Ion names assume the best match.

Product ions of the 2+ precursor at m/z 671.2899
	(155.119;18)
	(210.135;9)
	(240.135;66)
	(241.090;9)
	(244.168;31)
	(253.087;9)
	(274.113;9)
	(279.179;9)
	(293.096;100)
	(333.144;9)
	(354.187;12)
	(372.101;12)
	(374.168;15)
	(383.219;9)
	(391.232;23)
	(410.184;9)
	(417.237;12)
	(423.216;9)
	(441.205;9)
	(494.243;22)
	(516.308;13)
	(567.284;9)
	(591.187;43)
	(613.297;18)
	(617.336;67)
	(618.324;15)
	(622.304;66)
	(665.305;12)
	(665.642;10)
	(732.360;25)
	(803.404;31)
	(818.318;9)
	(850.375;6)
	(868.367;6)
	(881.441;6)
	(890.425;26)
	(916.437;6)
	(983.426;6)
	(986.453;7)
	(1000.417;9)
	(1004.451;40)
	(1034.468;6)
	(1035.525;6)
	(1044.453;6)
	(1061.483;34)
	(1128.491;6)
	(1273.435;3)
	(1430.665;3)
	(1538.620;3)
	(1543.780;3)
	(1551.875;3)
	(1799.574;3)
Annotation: 244.168 y2 +PK, 391.232 y3 +F, 617.336 y5 +PE, 732.360 y6 +D, 803.404 y7 +A, 890.425 y8 +S, 1004.451 y9 +N, 1061.483 y10 +G, 986.453 y9-18, 1044.453 y10-17, 240.135 b3-98, 441.205 b5-98, 1000.417 b10-98, 622.304 precursor-98(2+)
Peptide matches:
1) S[Phospho]IGNSADPEFPK: firm, 99%
Monoisotopic mass: 1340.5650 Da
Precursor error: +0.2 ppm
Observed mass: 1340.565 Da
Order taken from the database: S1-I2, P8-E9, P11-K12

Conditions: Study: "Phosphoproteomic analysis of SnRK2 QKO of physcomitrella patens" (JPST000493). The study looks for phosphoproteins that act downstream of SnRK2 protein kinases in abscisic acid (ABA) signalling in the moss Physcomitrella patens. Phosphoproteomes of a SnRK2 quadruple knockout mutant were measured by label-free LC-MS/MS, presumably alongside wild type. Recorded for this sample: organism: Physcomitrella patens. Digest: trypsin. The instrument was TripleTOF 5600.